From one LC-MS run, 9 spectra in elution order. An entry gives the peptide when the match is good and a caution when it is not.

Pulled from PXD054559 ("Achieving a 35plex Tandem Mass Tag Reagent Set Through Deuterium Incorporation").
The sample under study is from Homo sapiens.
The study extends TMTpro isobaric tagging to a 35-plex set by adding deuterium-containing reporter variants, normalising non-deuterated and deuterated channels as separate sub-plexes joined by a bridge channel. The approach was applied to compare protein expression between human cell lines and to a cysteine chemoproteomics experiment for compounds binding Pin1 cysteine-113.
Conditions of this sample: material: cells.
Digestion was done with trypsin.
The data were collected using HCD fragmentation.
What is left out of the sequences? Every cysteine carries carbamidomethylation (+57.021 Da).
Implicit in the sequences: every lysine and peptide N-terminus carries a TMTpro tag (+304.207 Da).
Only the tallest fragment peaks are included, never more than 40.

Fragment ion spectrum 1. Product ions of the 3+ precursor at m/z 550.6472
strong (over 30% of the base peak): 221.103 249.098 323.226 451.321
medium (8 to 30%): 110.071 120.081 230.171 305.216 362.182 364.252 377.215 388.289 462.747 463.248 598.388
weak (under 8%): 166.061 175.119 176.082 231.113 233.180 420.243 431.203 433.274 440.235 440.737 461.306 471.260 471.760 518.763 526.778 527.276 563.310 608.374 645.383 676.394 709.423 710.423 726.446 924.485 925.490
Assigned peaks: none
Possible sequences: unknown

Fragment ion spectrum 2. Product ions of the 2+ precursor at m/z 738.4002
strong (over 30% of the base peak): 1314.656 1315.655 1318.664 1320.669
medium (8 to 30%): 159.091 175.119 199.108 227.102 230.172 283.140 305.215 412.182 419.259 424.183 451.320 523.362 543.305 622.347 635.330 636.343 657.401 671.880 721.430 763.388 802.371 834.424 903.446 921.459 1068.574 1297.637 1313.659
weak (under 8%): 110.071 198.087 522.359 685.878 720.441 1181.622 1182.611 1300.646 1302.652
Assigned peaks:
636.343	b9^2
657.401	b4-NH3
159.091	W immonium
543.305	b8^2
305.215	cleaved tag
1068.574	b8-NH3
802.371	y7
419.259	b2
685.878	b10^2
Possible sequences:
1. GGVRPGQEWVS (fairly confident, 85%)
Chemical formula: C59[13C]7H103N17[15N]2O19; Theoretical neutral mass: 1474.7853 Da; Bonds covered: 5 of 10

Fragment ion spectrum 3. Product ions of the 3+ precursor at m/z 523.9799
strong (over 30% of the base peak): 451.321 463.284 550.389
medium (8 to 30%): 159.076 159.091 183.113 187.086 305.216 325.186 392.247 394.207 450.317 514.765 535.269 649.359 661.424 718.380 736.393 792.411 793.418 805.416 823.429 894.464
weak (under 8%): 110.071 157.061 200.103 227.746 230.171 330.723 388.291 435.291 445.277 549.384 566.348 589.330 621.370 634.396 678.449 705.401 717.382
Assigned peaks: none
Possible sequences: unidentified
A peptide near this m/z would explain some peaks: SAWSSAQVK (3+), giving y1 451.321, b2 463.284, y2 550.389, b3 649.359, y3 678.449, b4 736.393, b5 823.429, b6 894.464

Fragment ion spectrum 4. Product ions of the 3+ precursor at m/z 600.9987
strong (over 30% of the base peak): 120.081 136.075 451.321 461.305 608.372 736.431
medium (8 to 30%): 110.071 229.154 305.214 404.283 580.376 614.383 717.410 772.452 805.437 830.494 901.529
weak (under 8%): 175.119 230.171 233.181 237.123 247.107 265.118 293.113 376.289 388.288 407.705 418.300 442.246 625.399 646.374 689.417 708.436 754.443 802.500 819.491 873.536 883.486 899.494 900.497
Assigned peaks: none
Possible sequences: no reliable match

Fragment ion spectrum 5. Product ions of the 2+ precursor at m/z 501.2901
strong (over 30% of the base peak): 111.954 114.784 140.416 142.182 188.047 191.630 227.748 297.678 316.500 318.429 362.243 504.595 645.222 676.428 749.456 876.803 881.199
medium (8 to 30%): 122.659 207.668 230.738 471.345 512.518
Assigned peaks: none
Possible sequences: not identified

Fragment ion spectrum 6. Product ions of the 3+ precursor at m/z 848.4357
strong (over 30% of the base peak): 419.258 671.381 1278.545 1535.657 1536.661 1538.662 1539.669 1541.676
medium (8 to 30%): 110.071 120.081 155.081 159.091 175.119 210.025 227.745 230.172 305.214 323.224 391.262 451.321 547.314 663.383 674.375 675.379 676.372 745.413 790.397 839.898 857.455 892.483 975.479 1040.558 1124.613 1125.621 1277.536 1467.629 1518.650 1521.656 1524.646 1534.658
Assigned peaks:
419.258	b1
671.381	y7
175.119	y1
675.379	b3
305.214	cleaved tag
1125.621	y11 iso1
975.479	b6
1124.613	y11
547.314	b2
857.455	y8
159.091	W immonium
391.262	a1
790.397	b4
Possible sequences:
1. NQQDGQLEDSPGLWPGAGTIR (fairly confident, 90%)
Chemical formula: C103[13C]7H172N30[15N]2O37; Theoretical neutral mass: 2542.2737 Da; Bonds covered: 9 of 20

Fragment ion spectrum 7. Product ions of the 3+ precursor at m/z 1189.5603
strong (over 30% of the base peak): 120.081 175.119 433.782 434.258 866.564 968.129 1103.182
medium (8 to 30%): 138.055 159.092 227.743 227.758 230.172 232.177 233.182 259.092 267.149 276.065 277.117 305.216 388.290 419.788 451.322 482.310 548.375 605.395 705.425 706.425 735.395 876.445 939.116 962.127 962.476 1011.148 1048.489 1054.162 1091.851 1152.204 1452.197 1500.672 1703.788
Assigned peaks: none
Possible sequences: unassigned

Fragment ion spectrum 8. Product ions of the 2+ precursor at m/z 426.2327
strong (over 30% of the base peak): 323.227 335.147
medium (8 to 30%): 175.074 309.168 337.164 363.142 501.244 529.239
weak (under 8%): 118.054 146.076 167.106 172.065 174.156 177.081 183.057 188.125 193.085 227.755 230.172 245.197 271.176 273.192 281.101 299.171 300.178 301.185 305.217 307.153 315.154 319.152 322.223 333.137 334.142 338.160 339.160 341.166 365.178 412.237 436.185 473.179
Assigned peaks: none
Possible sequences: none found

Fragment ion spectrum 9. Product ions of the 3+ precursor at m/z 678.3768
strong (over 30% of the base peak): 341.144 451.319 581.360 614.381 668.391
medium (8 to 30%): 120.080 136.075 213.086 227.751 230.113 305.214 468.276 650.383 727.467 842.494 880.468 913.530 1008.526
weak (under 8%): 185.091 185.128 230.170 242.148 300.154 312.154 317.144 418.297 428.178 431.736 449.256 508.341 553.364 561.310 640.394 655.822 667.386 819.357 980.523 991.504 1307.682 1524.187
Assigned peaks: none
Possible sequences: none found